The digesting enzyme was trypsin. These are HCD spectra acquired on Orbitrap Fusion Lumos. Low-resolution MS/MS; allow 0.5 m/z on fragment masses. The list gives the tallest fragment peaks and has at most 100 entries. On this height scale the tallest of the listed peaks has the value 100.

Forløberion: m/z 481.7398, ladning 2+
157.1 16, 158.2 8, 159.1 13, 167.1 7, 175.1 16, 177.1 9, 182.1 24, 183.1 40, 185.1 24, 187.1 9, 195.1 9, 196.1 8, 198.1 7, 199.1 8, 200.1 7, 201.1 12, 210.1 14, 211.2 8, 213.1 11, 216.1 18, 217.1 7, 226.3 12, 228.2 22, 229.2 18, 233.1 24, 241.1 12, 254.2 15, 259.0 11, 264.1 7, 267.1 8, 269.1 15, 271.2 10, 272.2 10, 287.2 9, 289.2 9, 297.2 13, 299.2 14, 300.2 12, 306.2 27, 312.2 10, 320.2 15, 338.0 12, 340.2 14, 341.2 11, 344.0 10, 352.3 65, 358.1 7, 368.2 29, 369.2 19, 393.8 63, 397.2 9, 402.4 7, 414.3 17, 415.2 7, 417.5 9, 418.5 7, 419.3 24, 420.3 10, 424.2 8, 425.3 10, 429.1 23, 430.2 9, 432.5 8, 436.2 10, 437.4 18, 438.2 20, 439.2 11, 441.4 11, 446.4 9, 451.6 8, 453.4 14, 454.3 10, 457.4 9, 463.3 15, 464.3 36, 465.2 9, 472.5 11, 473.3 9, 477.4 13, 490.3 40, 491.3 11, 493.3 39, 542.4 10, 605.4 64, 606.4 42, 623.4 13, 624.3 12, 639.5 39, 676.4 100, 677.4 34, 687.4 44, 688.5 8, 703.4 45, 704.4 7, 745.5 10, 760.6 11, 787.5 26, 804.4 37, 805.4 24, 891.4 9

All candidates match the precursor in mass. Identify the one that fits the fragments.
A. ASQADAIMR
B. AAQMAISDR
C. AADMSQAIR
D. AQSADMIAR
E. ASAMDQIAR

Answer A: ASQADAIMR. Series b and y, matched ions: 14 for A, 7 for B, 3 for C, 10 for D and 6 for E.

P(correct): 0.99
Fragment assignments:
- 676.4: y6
- 605.4: y5
- 490.3: y4
- 804.4: y7
- 677.4: y6 13C
- 306.2: y2
- 419.3: y3
- 805.4: y7 13C
- 175.1: y1
- 269.1: b3-18
- 340.2: b4-18
- 159.1: b2
- 491.3: y4 13C
- 420.3: y3 13C
- 891.4: y8
- 287.2: b3
- 446.4: y8(2+)
- 289.2: y2-17
- 358.1: b4